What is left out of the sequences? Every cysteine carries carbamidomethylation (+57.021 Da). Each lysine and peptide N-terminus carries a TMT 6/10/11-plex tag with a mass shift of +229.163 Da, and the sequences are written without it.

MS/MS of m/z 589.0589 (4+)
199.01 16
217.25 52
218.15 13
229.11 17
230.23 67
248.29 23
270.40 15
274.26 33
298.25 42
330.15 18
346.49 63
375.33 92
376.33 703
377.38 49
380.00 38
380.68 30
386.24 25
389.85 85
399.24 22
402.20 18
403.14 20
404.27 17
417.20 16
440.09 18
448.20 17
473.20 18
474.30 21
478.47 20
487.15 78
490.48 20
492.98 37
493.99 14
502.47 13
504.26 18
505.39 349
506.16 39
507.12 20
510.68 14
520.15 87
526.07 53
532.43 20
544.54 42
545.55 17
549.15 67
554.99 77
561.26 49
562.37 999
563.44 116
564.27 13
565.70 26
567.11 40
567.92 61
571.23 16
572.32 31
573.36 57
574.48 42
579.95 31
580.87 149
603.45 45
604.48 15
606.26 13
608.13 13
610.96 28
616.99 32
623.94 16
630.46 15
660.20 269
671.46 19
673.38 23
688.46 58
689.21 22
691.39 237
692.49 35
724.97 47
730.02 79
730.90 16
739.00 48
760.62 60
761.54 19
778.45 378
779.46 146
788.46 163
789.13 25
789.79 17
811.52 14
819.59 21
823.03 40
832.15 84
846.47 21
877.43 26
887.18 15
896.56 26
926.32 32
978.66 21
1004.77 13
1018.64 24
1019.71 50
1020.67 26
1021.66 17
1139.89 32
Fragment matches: 376.33 [y1], 505.39 [y2], 562.37 [y3], 691.39 [y4], 778.45 [y5], 389.85 [y5^2+], 978.66 [y7], 386.24 [b1], 688.46 [b10^2+], 739.00 [b11^2+], 788.46 [b12^2+], 832.15 [b13^2+], 896.56 [b14^2+], 660.20 [b16^3+], 673.38 [y4-H2O], 377.38 [y1 isotope], 563.44 [y3 isotope], 692.49 [y4 isotope], 779.46 [y5 isotope]
What it could be: {"RAAETHFGFETVSEGEK": 0.99}
Modified residues: only the fixed ones
Molecular formula: C98[13C]8H163N25[15N]2O33
Calculated monoisotopic mass: 2352.2116 Da
Intensity explained: 59%
Bond coverage: 8 of 16
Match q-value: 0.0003

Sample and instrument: The specimen is from Mus musculus. Experimental condition: strain: Diversity Outbred; material: heart; mixed in run: 10 mice of ages 6, 12 and 18 months, both sexes. Proteins were proteolysed with trypsin. Setup: Orbitrap Fusion, CID. Low-resolution MS/MS; allow 0.5 m/z on fragment masses.